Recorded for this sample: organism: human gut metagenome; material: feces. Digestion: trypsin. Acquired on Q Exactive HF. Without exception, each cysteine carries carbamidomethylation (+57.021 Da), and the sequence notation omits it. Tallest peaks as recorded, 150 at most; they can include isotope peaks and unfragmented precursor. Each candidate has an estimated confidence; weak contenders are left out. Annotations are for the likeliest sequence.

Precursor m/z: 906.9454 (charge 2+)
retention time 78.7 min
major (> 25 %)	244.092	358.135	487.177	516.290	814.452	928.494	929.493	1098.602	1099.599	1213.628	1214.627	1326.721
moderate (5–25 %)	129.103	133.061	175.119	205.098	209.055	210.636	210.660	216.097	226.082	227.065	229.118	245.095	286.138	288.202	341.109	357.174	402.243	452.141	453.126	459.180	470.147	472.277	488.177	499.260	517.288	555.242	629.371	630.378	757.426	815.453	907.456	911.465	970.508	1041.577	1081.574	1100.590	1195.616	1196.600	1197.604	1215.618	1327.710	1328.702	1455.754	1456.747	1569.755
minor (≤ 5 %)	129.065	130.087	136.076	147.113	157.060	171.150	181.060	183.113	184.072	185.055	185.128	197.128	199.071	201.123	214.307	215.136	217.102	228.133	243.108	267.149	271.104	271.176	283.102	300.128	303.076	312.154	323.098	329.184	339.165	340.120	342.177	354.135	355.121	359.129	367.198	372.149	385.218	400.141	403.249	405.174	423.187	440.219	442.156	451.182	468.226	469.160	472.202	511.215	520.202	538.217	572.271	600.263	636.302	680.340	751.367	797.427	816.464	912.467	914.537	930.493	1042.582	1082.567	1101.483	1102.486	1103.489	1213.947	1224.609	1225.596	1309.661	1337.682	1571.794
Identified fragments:
175.119 y(1)
201.123 int. ID-CO
216.097 a(2)
217.102 a(2) 13C
226.082 b(2)-H2O
227.065 b(2)-NH3
228.133 int. LN
229.118 int. ID
243.108 int. QN
244.092 b(2)
245.095 b(2) 13C
271.176 y(2)-NH3
286.138 int. IDG
288.202 y(2)
300.128 int. NGQ
339.165 int. NEI-H2O
340.120 b(3)-H2O
341.109 b(3)-NH3
342.177 int. INN
354.135 int. QNE-H2O
357.174 int. NEI
358.135 b(3)
372.149 int. QNE
385.218 y(3)-NH3
402.243 y(3)
403.249 y(3) 13C
459.180 a(4)
470.147 b(4)-NH3
472.202 int. NEID
487.177 b(4)
488.177 b(4) 13C
499.260 y(4)-NH3
516.290 y(4)
517.288 y(4) 13C
572.271 a(5)
600.263 b(5)
629.371 y(5)
630.378 y(5) 13C
757.426 y(6)
797.427 y(7)-NH3
814.452 y(7)
815.453 y(7) 13C
816.464 y(7) 13C2
911.465 y(8)-NH3
912.467 y(8)-NH3 13C
928.494 y(8)
929.493 y(8) 13C
930.493 y(8) 13C2
1041.577 y(9)
1042.582 y(9) 13C
1081.574 y(10)-NH3
1082.567 y(10)-NH3 13C
1098.602 y(10)
1099.599 y(10) 13C
1100.590 y(10) 13C2
1195.616 y(11)-H2O
1196.600 y(11)-NH3
1197.604 y(11)-NH3 13C
1213.628 y(11)
1214.627 y(11) 13C
1215.618 y(11) 13C2
1326.721 y(12)
1327.710 y(12) 13C
1328.702 y(12) 13C2
1455.754 y(13)
1456.747 y(13) 13C
Candidate sequences:
1. DQNEIDGLNGQINNLR | confident, 99%
Modified residues: none | Chemical formula: C73H121N25O29 | Calculated mass: 1811.8762 Da | Precursor error: +0.0 ppm | Matched intensity: 81% | Order taken from the database: D1-Q2